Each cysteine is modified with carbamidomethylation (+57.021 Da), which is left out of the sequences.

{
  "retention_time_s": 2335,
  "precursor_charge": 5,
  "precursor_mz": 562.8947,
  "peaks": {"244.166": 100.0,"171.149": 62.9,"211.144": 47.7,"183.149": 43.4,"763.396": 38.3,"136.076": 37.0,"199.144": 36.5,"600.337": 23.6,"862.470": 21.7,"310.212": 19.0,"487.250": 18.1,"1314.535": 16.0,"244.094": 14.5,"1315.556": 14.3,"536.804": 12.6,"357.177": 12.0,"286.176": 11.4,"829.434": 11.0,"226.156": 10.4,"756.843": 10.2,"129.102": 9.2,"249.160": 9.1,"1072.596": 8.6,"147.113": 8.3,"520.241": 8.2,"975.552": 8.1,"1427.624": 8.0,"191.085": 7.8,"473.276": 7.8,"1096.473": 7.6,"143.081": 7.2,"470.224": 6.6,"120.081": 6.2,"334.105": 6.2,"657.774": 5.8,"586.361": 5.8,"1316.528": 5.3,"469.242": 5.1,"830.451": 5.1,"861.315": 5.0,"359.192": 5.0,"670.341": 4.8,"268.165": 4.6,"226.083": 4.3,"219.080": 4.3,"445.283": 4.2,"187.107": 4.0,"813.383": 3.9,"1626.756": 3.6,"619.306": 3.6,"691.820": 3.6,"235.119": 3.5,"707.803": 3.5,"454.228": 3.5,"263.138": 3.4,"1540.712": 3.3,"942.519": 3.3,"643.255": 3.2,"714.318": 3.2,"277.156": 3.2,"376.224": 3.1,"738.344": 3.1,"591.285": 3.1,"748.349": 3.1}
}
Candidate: VVSMDENFHPLNELIPLVYIQDPK
Confidence: 0.99
PTMs: none
Monoisotopic mass: 2809.4361 Da
Precursor error: +0.4 ppm
Backbone bonds with an ion: 13 of 23
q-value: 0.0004
Protein's organism: Homo sapiens
Neutral mass: 2809.437 Da
Stretches of unproven order: M4-E13
Annotation:
120.081 immonium F
129.102 y_1-H2O
136.076 immonium Y
147.113 y_1
171.149 a_2
183.149 internal PL-CO
187.107 internal VS
191.085 internal SM-CO
199.144 b_2
211.144 internal PL
219.080 internal SM
226.083 internal EN-H2O
226.156 y_2-H2O
235.119 internal HP
244.094 internal EN
244.166 y_2
249.160 internal YI-CO
263.138 internal VY
268.165 b_3-H2O
277.156 internal YI
286.176 b_3
310.212 internal PLV
334.105 internal SMD
357.177 internal LNE
359.192 y_3
376.224 internal LVY
454.228 internal PLNE
469.242 y_4-H2O
470.224 y_4-NH3
473.276 internal PLVY
487.250 y_4
520.241 internal YIQD
536.804 y_9 2+
586.361 internal PLVYI
600.337 y_5
756.843 b_13 2+
763.396 y_6
813.383 b_14 2+
862.470 y_7
975.552 y_8
1072.596 y_9

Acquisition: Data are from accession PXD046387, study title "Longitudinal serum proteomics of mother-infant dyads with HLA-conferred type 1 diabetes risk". Sample source (organism): Homo sapiens. Enzymatic digestion was performed using trypsin. Measured on Q Exactive HF (HCD).